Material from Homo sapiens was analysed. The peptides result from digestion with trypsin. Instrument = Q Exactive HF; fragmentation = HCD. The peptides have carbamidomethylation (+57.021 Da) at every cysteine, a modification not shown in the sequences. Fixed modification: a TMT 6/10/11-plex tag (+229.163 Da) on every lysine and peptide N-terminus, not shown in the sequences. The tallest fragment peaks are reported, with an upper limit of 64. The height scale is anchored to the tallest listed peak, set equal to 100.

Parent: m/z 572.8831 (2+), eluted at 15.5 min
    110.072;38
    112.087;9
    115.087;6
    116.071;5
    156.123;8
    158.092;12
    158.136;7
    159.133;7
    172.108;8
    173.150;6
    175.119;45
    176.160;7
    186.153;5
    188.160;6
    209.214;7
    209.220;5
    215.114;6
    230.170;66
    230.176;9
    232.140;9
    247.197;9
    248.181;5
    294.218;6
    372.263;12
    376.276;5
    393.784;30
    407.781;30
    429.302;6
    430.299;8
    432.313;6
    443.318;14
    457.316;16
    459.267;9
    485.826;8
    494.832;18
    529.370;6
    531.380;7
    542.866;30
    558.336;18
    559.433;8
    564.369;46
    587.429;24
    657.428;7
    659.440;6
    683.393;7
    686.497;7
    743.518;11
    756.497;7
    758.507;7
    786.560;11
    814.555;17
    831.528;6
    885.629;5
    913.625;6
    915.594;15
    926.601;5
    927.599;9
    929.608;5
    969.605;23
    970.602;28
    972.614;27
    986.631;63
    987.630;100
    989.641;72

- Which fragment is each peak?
  175.119,y1+ +R
232.140,y2+ +G
459.267,y5+ +GAV
558.336,y6+ +V
587.429,b1+ +K
686.497,b2+ +V
743.518,b3+ +G
814.555,b4+ +A
407.781,b4++
913.625,b5+ +V
457.316,b5++
485.826,b6++ +G
158.092,y1-NH3+
215.114,y2-NH3+
559.433,a1+
786.560,a4+
885.629,a5+
564.369,prec-NH3++
112.087,imm. R-NH3
230.170,intact tag

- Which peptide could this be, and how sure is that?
  KVGAVGR (99%)

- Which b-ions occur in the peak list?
  b1, b2, b3, b4, b5 and b6.

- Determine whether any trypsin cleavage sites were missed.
  The sequence shows 1: after K1.

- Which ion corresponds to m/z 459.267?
  The annotation at m/z 459.267 is y5+, which stands for the last 5 residues (GAVGR), charge 1+.

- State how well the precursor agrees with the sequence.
  theoretical_mz=572.8820; error=+2.0 ppm.